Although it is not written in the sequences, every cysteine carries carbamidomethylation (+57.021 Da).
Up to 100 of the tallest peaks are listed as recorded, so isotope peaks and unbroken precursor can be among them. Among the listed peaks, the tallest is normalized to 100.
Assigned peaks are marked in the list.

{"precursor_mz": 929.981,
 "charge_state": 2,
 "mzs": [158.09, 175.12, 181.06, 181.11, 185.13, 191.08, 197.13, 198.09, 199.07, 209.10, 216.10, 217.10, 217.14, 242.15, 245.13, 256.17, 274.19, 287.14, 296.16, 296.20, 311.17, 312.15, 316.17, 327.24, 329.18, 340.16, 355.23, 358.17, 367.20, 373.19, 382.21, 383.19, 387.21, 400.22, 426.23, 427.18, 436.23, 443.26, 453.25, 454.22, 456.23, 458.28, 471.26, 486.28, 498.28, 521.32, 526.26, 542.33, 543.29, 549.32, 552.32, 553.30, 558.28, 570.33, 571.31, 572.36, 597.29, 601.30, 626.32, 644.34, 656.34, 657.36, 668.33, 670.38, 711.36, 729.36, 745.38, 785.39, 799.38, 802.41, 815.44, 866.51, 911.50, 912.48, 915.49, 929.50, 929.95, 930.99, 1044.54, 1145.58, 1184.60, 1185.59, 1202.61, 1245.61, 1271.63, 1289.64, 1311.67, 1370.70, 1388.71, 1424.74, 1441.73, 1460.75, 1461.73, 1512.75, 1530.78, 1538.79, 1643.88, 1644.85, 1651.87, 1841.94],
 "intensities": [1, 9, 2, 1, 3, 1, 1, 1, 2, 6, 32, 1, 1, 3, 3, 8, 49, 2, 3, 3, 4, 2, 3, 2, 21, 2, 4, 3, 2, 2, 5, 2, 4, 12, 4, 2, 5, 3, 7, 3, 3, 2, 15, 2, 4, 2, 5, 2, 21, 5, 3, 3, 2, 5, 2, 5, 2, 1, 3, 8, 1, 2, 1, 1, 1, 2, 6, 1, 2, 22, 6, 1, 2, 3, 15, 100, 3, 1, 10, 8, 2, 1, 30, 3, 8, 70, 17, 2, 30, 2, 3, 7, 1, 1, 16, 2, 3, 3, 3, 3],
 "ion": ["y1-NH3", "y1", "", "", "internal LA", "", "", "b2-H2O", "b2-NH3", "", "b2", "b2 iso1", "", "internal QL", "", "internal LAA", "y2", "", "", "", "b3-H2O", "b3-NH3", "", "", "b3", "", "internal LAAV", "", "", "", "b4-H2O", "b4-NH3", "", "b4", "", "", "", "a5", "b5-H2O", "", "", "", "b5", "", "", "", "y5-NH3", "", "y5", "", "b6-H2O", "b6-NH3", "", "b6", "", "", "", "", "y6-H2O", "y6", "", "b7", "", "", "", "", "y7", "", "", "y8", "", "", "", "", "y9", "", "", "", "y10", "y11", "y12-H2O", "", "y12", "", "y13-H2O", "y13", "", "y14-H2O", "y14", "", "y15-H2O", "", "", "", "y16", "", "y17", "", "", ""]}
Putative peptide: SQLAAVSGTELGTTPGDVR
Reliability: 0.99
Elemental formula: C77H131N23O30
Theoretical neutral mass: 1857.9432 Da
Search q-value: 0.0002
Source protein: Aspartate-semialdehyde dehydrogenase (asd1, A0ABY3Z189)
Organism: Streptomyces rimosus

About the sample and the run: Sample organism: Streptomyces rimosus subsp. rimosus. Sample conditions: material: cells. The digestion used trypsin. Acquisition was done on Q Exactive HF. Fragment m/z values are singly charged equivalents where a charge could be assigned, and as recorded otherwise.